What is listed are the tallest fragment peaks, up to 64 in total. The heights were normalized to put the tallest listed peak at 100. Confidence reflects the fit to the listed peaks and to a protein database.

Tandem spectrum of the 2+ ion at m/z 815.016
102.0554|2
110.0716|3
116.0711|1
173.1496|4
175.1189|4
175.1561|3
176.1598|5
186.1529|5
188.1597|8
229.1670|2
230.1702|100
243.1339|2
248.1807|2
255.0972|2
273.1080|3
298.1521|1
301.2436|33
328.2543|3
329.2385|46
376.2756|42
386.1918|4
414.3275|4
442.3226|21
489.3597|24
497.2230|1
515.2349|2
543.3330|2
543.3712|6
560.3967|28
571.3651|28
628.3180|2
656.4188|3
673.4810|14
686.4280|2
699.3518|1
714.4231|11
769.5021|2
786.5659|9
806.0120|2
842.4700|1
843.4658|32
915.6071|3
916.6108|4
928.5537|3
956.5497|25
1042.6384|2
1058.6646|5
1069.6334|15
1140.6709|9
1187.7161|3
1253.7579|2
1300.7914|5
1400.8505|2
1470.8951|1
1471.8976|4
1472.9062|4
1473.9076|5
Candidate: (+229.16)-VLEE(+14.02)ELLALK(+229.16)
Confidence: fairly high
Mods: a TMT 6/10/11-plex tag on the N-terminus, methylation on E4 and a TMT 6/10/11-plex tag on K10
Formula: C70[13C]8H135N13[15N]2O21
Calculated mass: 1628.0166 Da
Explained intensity: 87%
Backbone bonds with an ion: 9 of 9
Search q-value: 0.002
Taxon: Mus musculus
Stretches of unproven order: none
Explained peaks: 102.0554 -> immonium E, 230.1702 -> intact tag, 243.1339 -> int. LE, 255.0972 -> int. EE(+14.02)-H2O, 273.1080 -> int. EE(+14.02), 301.2436 -> a_1, 329.2385 -> b_1, 376.2756 -> y_1, 386.1918 -> int. LEE(+14.02), 414.3275 -> a_2, 442.3226 -> b_2, 489.3597 -> y_2, 515.2349 -> int. LEE(+14.02)E, 543.3712 -> a_3, 560.3967 -> y_3, 571.3651 -> b_3, 673.4810 -> y_4, 686.4280 -> a_4, 714.4231 -> b_4, 786.5659 -> y_5, 806.0120 -> precursor-H2O(2+), 843.4658 -> b_5, 915.6071 -> y_6, 916.6108 -> y_6 isotope, 928.5537 -> a_6, 956.5497 -> b_6, 1058.6646 -> y_7, 1069.6334 -> b_7, 1140.6709 -> b_8, 1187.7161 -> y_8, 1253.7579 -> b_9, 1300.7914 -> y_9

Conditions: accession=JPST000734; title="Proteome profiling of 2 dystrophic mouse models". Organism: Mus musculus. Sample conditions: strain: C57BL/6 background; material: tibialis anterior muscle; health: mixed: healthy and Duchenne muscular dystrophy models; multiplexed genotypes: wild type, mdx, mdx52 (3 mice each); fraction: IEF fraction 52. Digestion: trypsin. How were the spectra acquired? On Q Exactive, using HCD.